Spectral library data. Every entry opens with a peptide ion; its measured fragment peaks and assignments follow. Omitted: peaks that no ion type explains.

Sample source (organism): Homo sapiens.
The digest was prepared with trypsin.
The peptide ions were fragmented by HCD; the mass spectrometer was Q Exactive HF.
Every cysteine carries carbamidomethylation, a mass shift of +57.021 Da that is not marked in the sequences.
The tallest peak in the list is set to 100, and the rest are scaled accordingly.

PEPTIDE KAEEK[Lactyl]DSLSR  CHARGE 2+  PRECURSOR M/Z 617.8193
200.140	13	b2
262.150	9	y2
311.174	7	b3-18
329.184	10	b3
375.235	7	y3
462.269	50	y4
577.294	26	y5
608.812	8	prec-18^2+
609.311	29	prec-17^2+
773.368	7	b6
777.408	31	y6
906.454	39	y7
1035.499	75	y8
1106.534	100	y9
Est. probability: 90%